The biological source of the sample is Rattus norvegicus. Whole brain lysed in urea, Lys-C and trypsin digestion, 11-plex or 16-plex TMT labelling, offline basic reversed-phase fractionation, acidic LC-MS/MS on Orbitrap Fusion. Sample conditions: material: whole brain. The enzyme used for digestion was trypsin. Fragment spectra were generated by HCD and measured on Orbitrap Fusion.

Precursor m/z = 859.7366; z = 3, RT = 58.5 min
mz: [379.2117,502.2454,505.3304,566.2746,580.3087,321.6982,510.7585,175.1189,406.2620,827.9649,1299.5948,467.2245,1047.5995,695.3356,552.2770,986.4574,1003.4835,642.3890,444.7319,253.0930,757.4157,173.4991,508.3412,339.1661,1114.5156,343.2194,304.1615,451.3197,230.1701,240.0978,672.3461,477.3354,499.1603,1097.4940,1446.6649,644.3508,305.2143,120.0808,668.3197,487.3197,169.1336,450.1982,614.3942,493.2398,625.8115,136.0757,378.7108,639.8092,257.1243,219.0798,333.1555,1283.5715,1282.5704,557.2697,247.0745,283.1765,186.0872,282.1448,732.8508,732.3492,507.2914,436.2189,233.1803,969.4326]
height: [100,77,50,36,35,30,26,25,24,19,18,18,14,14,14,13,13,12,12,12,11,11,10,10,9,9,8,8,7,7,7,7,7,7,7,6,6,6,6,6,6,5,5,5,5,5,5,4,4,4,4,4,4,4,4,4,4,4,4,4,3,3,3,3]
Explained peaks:
b4++ 379.21
b6++ 502.25
b2 505.33
b7++ 566.27
y4 580.31
b3++ 321.70
y1 175.12
b1 406.26
y10 1299.59
y3 467.22
y5 695.34
y7 986.46
b6 1003.48
b3 642.39
b5++ 444.73
internal-HD 253.09
b4 757.42
y5-H2O++ 339.17
y8 1114.52
y2 304.16
a2 477.34
internal-HDMD 499.16
y8-NH3 1097.49
y11 1446.66
cleaved tag 305.21
immonium F 120.08
b9++ 668.32
b2-H2O 487.32
y3-NH3 450.20
a3 614.39
b6-H2O++ 493.24
immonium Y 136.08
b8++ 639.81
internal-QQ 257.12
internal-DM-CO 219.08
internal-QFG 333.16
y10-NH3 isotope 1283.57
y10-NH3 1282.57
b7-H2O++ 557.27
internal-DM 247.07
internal-GQ 186.09
y4-NH3++ 282.14
b10++ isotope 732.85
b10++ 732.35
y7-NH3 969.43
Match: [TMTpro]-TVHDMDQFGQQQYDIYER, 99%
Modified residues: a TMTpro tag on the N-terminus | Elemental formula: C106[13C]7H166N28[15N]2O37S | Calculated monoisotopic mass: 2576.1926 Da | Mass error: -1.8 ppm | Share of listed intensity explained: 80% | Cleavages seen: 16 of 17 | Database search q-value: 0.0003 | Neutral mass: 2576.188 Da | Order not fixed by the main ion series: Q12-Y13